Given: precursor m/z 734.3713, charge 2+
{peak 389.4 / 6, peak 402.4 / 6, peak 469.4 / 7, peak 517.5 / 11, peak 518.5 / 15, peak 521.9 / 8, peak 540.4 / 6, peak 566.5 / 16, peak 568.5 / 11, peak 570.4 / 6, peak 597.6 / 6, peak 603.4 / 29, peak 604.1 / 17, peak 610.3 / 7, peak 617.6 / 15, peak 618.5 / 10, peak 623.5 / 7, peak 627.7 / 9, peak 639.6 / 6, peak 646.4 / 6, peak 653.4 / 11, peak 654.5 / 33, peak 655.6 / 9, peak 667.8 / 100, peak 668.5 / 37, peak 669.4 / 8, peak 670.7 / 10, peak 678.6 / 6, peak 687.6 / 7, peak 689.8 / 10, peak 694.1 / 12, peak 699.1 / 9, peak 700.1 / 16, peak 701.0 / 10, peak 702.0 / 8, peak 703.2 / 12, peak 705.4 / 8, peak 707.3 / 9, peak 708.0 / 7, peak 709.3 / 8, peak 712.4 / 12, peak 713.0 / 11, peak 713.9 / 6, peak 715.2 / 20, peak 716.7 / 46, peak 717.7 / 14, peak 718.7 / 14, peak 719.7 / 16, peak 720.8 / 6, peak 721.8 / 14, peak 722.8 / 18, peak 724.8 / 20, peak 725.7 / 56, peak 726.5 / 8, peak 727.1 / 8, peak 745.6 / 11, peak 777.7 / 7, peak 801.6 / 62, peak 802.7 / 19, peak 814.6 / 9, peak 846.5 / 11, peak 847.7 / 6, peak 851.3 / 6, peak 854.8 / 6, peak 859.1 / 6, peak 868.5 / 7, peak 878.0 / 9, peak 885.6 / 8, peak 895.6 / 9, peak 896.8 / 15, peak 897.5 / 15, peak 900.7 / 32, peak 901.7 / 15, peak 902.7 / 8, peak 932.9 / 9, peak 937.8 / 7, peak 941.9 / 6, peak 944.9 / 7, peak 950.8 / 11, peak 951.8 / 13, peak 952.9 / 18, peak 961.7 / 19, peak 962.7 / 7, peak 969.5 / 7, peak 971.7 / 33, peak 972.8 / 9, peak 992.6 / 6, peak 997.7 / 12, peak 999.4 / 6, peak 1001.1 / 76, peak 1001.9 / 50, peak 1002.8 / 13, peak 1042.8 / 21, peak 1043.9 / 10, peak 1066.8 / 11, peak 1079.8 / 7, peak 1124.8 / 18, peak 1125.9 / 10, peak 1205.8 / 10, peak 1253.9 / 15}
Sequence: YVYAAVFHDQVR, probability 0.99
Calculated monoisotopic mass: 1466.7306 Da | Precursor error: -1.8 ppm | Matched intensity: 27% | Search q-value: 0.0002 | Order not fixed by the main ion series: Y1-V2, Q10-R12
What each peak is:
402.4: y3
517.5: y4
654.5: y5
801.6: y6
900.7: y7
971.7: y8
1042.8: y9
1205.8: y10
603.4: y10^2
568.5: b5
814.6: b7
1066.8: b9
469.4: a4
725.7: precursor-H2O^2
655.6: y5 iso1
802.7: y6 iso1
901.7: y7 iso1
972.8: y8 iso1
1043.9: y9 iso1

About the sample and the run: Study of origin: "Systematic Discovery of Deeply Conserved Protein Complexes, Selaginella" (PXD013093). Derived from Selaginella moellendorffii. The proteins had been digested by trypsin. The peptides were measured on Orbitrap Fusion Lumos. Low-resolution MS/MS; allow 0.5 m/z on fragment masses.